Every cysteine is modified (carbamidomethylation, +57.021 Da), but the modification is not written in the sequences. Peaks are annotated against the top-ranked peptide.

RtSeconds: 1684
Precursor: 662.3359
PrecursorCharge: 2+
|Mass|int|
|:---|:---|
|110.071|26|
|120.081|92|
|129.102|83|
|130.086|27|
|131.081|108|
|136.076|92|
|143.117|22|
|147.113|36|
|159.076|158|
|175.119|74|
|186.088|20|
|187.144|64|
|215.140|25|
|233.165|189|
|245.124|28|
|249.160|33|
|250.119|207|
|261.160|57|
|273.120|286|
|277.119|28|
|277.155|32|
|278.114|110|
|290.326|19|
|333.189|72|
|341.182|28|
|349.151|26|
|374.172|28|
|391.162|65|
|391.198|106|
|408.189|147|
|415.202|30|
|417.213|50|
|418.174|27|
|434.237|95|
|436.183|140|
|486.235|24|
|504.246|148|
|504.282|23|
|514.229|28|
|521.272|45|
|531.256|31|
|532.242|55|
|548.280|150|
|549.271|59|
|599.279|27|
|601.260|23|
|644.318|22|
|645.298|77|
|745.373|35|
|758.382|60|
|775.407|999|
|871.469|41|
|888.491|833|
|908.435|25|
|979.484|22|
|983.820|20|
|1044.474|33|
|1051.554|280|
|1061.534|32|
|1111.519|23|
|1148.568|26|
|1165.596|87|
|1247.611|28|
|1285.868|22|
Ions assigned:
  775.407 y7
  888.491 y8
  273.120 b3
  1051.554 y9
  250.119 internal NY-CO
  159.076 b2
  548.280 y5
  408.189 a4
  436.183 b4
  278.114 internal NY
  131.081 a2
  391.198 internal NYL
  434.237 y4
  136.076 imm Y
  1165.596 y10
  645.298 y6-NH3
  175.119 y1
  333.189 y3
  758.382 b7-H2O
  549.271 b5
  532.242 b5-NH3
  417.213 y4-NH3
  521.272 a5
  871.469 y8-NH3
  249.160 internal YL-CO
  277.155 internal YL
  531.256 b5-H2O
  245.124 a3
  418.174 b4-H2O
  1148.568 y10-NH3
  349.151 internal ANY
  504.282 internal NYLL
  644.318 y6-H2O
  186.088 internal AN
Match: SANYLLNNTGTR
ID confidence: 99%
PTMs: none
Elemental formula: C55H90N18O20
Explained intensity: 78%
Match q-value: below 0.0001
Precursor neutral mass: 1322.657 Da
Order taken from the database: S1-A2, L6-N7, G10-T11

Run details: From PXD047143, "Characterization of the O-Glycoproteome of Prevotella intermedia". The sample derives from Prevotella intermedia ATCC 25611 = DSM 20706. Experimental condition: strain: ATCC 25611. Digestion protease: trypsin. Instrument | Orbitrap Fusion Lumos.